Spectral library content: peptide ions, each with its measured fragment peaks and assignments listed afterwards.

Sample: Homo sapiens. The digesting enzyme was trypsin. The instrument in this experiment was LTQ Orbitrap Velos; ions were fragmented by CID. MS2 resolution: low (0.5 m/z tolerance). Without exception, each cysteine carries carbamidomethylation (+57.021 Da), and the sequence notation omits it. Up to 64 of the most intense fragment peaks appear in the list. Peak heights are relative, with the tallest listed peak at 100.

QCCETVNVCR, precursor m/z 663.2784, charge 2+
m/z 335.22 intensiteit 6.0 "y(2)"
m/z 341.18 intensiteit 2.2
m/z 419.27 intensiteit 3.2
m/z 432.00 intensiteit 2.9
m/z 434.29 intensiteit 4.3 "y(3)"
m/z 449.38 intensiteit 2.2
m/z 458.27 intensiteit 2.2
m/z 470.08 intensiteit 2.7
m/z 491.29 intensiteit 1.9
m/z 505.21 intensiteit 3.4
m/z 513.26 intensiteit 2.8
m/z 516.35 intensiteit 2.0
m/z 519.21 intensiteit 2.4
m/z 531.27 intensiteit 7.2 "y(4)-17"
m/z 532.41 intensiteit 2.4 "y(4)-17 isotope"
m/z 533.41 intensiteit 1.9
m/z 539.34 intensiteit 1.9
m/z 540.30 intensiteit 2.1
m/z 541.60 intensiteit 2.2
m/z 547.23 intensiteit 2.7
m/z 548.26 intensiteit 20.8 "y(4)"
m/z 549.35 intensiteit 10.6
m/z 557.29 intensiteit 3.5
m/z 558.34 intensiteit 2.4
m/z 561.32 intensiteit 1.9
m/z 562.31 intensiteit 2.0
m/z 588.41 intensiteit 2.0
m/z 591.38 intensiteit 2.1
m/z 598.56 intensiteit 3.7
m/z 599.40 intensiteit 4.3
m/z 610.10 intensiteit 2.9
m/z 610.99 intensiteit 2.0
m/z 619.59 intensiteit 2.4
m/z 627.21 intensiteit 2.4
m/z 628.38 intensiteit 3.1
m/z 629.49 intensiteit 3.5
m/z 630.47 intensiteit 3.8
m/z 632.61 intensiteit 2.2
m/z 633.57 intensiteit 3.8
m/z 636.53 intensiteit 2.1
m/z 644.34 intensiteit 13.7
m/z 645.41 intensiteit 23.1
m/z 646.32 intensiteit 12.7
m/z 647.34 intensiteit 8.5 "y(5)"
m/z 648.32 intensiteit 6.5
m/z 649.42 intensiteit 2.4
m/z 654.16 intensiteit 100.0 "p-18^2+"
m/z 654.85 intensiteit 58.3
m/z 743.23 intensiteit 10.3
m/z 744.24 intensiteit 2.3
m/z 748.43 intensiteit 4.5 "y(6)"
m/z 749.46 intensiteit 2.6 "y(6) isotope"
m/z 761.38 intensiteit 3.6 "b(6)-17"
m/z 865.80 intensiteit 3.2
m/z 877.47 intensiteit 2.8 "y(7)"
m/z 898.72 intensiteit 1.8
m/z 899.79 intensiteit 2.0
m/z 930.14 intensiteit 4.7
m/z 931.15 intensiteit 2.1
m/z 951.39 intensiteit 2.0
m/z 974.34 intensiteit 5.8 "b(8)-17"
m/z 1037.45 intensiteit 2.7 "y(8)"
m/z 1050.50 intensiteit 2.4
m/z 1097.45 intensiteit 2.4
Chance of being right: 0.99

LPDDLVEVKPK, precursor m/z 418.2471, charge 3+
m/z 175.14 intensiteit 16.6
m/z 201.11 intensiteit 3.6
m/z 229.19 intensiteit 5.3
m/z 236.30 intensiteit 4.8
m/z 244.16 intensiteit 4.2 "y(2)"
m/z 286.24 intensiteit 4.2
m/z 288.28 intensiteit 8.4
m/z 328.35 intensiteit 3.8
m/z 358.64 intensiteit 10.2
m/z 359.35 intensiteit 3.5
m/z 361.27 intensiteit 11.8
m/z 364.27 intensiteit 4.3
m/z 368.47 intensiteit 3.1
m/z 371.55 intensiteit 5.0
m/z 372.60 intensiteit 12.5
m/z 373.41 intensiteit 5.5
m/z 374.46 intensiteit 3.4
m/z 380.81 intensiteit 38.1 "y(10)^3+"
m/z 382.33 intensiteit 8.0
m/z 383.21 intensiteit 4.8
m/z 387.27 intensiteit 6.1
m/z 389.41 intensiteit 3.8
m/z 393.53 intensiteit 5.8
m/z 397.98 intensiteit 4.4
m/z 399.24 intensiteit 12.5
m/z 400.33 intensiteit 22.8
m/z 401.29 intensiteit 7.2
m/z 406.89 intensiteit 6.6
m/z 408.24 intensiteit 12.8
m/z 409.03 intensiteit 24.5
m/z 409.88 intensiteit 19.4
m/z 411.52 intensiteit 15.4
m/z 432.41 intensiteit 4.1
m/z 441.32 intensiteit 5.3
m/z 458.23 intensiteit 8.1
m/z 471.45 intensiteit 5.8 "y(4)"
m/z 498.33 intensiteit 5.3
m/z 502.39 intensiteit 3.2
m/z 504.38 intensiteit 3.5
m/z 512.22 intensiteit 5.1
m/z 513.03 intensiteit 4.6
m/z 518.71 intensiteit 4.4
m/z 522.02 intensiteit 22.1 "y(9)^2+"
m/z 548.47 intensiteit 6.7
m/z 554.34 intensiteit 9.9 "b(5)"
m/z 561.47 intensiteit 3.9
m/z 570.49 intensiteit 100.0 "y(10)^2+"
m/z 571.40 intensiteit 9.9
m/z 574.34 intensiteit 6.2
m/z 579.32 intensiteit 5.3
m/z 600.38 intensiteit 13.9 "y(5)"
m/z 601.42 intensiteit 3.4 "y(5) isotope"
m/z 604.43 intensiteit 4.8
m/z 605.38 intensiteit 8.0
m/z 606.45 intensiteit 3.9
m/z 607.42 intensiteit 4.6
m/z 617.34 intensiteit 7.1
m/z 618.37 intensiteit 3.2
m/z 644.38 intensiteit 7.0
m/z 653.43 intensiteit 4.3 "b(6)"
m/z 677.40 intensiteit 6.5
m/z 687.37 intensiteit 11.8
m/z 705.40 intensiteit 3.5
m/z 722.44 intensiteit 6.3
Chance of being right: 0.99

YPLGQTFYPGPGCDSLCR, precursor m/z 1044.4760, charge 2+
m/z 396.32 intensiteit 3.3
m/z 535.17 intensiteit 9.0 "y(4)"
m/z 559.38 intensiteit 2.0
m/z 579.27 intensiteit 1.4
m/z 660.48 intensiteit 2.1 "b(6)"
m/z 661.41 intensiteit 1.9
m/z 696.56 intensiteit 1.5
m/z 762.61 intensiteit 1.5
m/z 789.48 intensiteit 4.0 "b(7)-18"
m/z 790.37 intensiteit 3.8
m/z 791.43 intensiteit 2.0
m/z 798.52 intensiteit 1.4
m/z 806.47 intensiteit 1.6
m/z 807.43 intensiteit 3.9 "b(7)"
m/z 808.39 intensiteit 1.9 "b(7) isotope"
m/z 820.70 intensiteit 1.4
m/z 858.01 intensiteit 2.4 "y(15)^2+"
m/z 888.98 intensiteit 1.5
m/z 908.57 intensiteit 2.1
m/z 914.27 intensiteit 1.7
m/z 925.41 intensiteit 2.7
m/z 934.76 intensiteit 1.7
m/z 935.50 intensiteit 3.2
m/z 936.55 intensiteit 2.3
m/z 942.49 intensiteit 4.9 "a(8)"
m/z 943.42 intensiteit 2.5
m/z 952.43 intensiteit 12.3 "b(8)-18"
m/z 953.39 intensiteit 8.8
m/z 954.49 intensiteit 1.6
m/z 962.97 intensiteit 4.3 "y(17)^2+"
m/z 964.39 intensiteit 5.8 "y(8)"
m/z 965.27 intensiteit 2.7 "y(8) isotope"
m/z 970.41 intensiteit 11.4 "b(8)"
m/z 971.53 intensiteit 5.6 "b(8) isotope"
m/z 992.29 intensiteit 1.6
m/z 999.44 intensiteit 1.4
m/z 1009.29 intensiteit 3.0
m/z 1012.73 intensiteit 1.4
m/z 1021.50 intensiteit 8.0 "y(9)"
m/z 1022.54 intensiteit 3.2 "y(9) isotope"
m/z 1023.44 intensiteit 1.8
m/z 1025.49 intensiteit 2.9
m/z 1026.55 intensiteit 8.3
m/z 1027.50 intensiteit 2.9
m/z 1029.66 intensiteit 1.5
m/z 1035.36 intensiteit 7.2
m/z 1036.00 intensiteit 3.9
m/z 1100.49 intensiteit 2.1 "y(10)-18"
m/z 1101.40 intensiteit 1.6
m/z 1118.48 intensiteit 100.0 "y(10)"
m/z 1119.46 intensiteit 37.2 "y(10) isotope"
m/z 1120.36 intensiteit 2.8
m/z 1172.88 intensiteit 1.8
m/z 1281.51 intensiteit 19.6 "y(11)"
m/z 1282.53 intensiteit 7.3 "y(11) isotope"
m/z 1428.70 intensiteit 7.5 "y(12)"
m/z 1429.56 intensiteit 4.2 "y(12) isotope"
m/z 1529.62 intensiteit 7.7 "y(13)"
m/z 1530.65 intensiteit 4.7 "y(13) isotope"
m/z 1553.88 intensiteit 3.8
m/z 1554.69 intensiteit 2.0
m/z 1657.78 intensiteit 1.6
m/z 1714.87 intensiteit 2.7 "y(15)"
m/z 1715.78 intensiteit 3.1 "y(15) isotope"
Chance of being right: 0.99

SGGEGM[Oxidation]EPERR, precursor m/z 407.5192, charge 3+
m/z 145.06 intensiteit 6.3 "b(2)"
m/z 166.26 intensiteit 1.1
m/z 184.18 intensiteit 1.1
m/z 187.16 intensiteit 1.2
m/z 202.10 intensiteit 1.6
m/z 248.27 intensiteit 1.3
m/z 279.20 intensiteit 1.4
m/z 281.84 intensiteit 3.8
m/z 303.29 intensiteit 1.1
m/z 313.48 intensiteit 1.3
m/z 331.22 intensiteit 6.9
m/z 343.90 intensiteit 1.2
m/z 347.88 intensiteit 1.0
m/z 350.32 intensiteit 1.3
m/z 351.31 intensiteit 1.1
m/z 353.70 intensiteit 1.5
m/z 358.01 intensiteit 2.1
m/z 358.81 intensiteit 1.0
m/z 359.83 intensiteit 6.0
m/z 369.42 intensiteit 1.0
m/z 372.78 intensiteit 1.4
m/z 374.85 intensiteit 1.6
m/z 377.24 intensiteit 1.7
m/z 378.65 intensiteit 3.6
m/z 380.82 intensiteit 2.1
m/z 386.33 intensiteit 2.1
m/z 388.00 intensiteit 1.5
m/z 389.20 intensiteit 2.1
m/z 390.07 intensiteit 3.9
m/z 390.74 intensiteit 1.5
m/z 396.06 intensiteit 2.3
m/z 397.82 intensiteit 2.0
m/z 398.97 intensiteit 5.8
m/z 399.70 intensiteit 1.6
m/z 401.04 intensiteit 4.1
m/z 401.68 intensiteit 14.9 "p-18^3+"
m/z 417.54 intensiteit 1.2
m/z 445.94 intensiteit 32.8 "y(7)^2+ or b(9)^2+"
m/z 446.79 intensiteit 5.4
m/z 451.56 intensiteit 2.5
m/z 453.87 intensiteit 1.5
m/z 459.70 intensiteit 1.6
m/z 499.62 intensiteit 1.9
m/z 501.69 intensiteit 1.1
m/z 507.15 intensiteit 1.3
m/z 510.44 intensiteit 13.2 "y(8)^2+"
m/z 511.28 intensiteit 3.2
m/z 525.50 intensiteit 1.1
m/z 529.97 intensiteit 2.3
m/z 532.00 intensiteit 3.5
m/z 536.50 intensiteit 1.2
m/z 538.93 intensiteit 100.0 "y(9)^2+"
m/z 539.79 intensiteit 14.5
m/z 558.65 intensiteit 1.0
m/z 567.51 intensiteit 22.3 "y(10)^2+"
m/z 568.40 intensiteit 3.7
m/z 572.54 intensiteit 1.3
m/z 624.67 intensiteit 1.4
Chance of being right: 0.99